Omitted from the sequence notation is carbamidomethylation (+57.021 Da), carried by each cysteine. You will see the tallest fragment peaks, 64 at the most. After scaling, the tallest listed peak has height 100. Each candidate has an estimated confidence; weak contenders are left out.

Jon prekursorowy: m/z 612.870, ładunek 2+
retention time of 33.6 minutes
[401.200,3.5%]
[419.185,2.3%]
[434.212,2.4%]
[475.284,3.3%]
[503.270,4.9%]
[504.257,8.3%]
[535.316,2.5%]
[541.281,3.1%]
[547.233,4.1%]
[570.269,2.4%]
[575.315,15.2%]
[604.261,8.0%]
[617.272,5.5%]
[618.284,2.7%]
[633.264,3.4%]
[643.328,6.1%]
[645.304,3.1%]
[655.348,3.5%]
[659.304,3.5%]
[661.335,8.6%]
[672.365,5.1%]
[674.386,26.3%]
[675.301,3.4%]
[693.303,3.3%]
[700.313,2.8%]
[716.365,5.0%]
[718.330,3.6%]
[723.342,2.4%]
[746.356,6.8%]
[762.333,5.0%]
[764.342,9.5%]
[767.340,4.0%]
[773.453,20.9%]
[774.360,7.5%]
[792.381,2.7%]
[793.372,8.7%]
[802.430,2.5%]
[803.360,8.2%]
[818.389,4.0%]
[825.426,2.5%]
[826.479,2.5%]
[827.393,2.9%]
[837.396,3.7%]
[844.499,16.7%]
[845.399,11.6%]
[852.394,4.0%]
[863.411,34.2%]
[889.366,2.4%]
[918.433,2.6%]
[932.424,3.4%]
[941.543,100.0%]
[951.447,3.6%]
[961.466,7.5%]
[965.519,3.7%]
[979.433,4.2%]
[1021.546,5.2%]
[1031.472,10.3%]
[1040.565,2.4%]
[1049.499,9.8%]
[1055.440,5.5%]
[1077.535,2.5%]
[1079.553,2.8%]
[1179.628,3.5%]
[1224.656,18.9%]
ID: LGLPAVVTADLR (0.90)
PTMs: none | Monoisotopic mass: 1223.7238 Da | Intensity explained: 33% | Observed mass: 1223.725 Da | Residues whose order the peaks leave open: L1-L3, P4-A5, T8-R12
Ion assignments:
575.32 y5
674.39 y6 +V
773.45 y7 +V
941.54 y9 +PA
826.48 y8-H2O

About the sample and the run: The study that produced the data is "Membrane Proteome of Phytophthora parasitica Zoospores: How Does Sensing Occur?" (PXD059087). The material is from Phytophthora nicotianae. Recorded for this sample: material: zoospore flagella membrane fraction; time: zoospore stage; medium: V8 liquid medium, then 2% water agar for 7 days, zoospores released in water; extract: membrane-enriched (Mem-PER), SDS-PAGE gel band in-gel tryptic digest. Protease for the digest: trypsin. The experiment used timsTOF Pro as its mass spectrometer.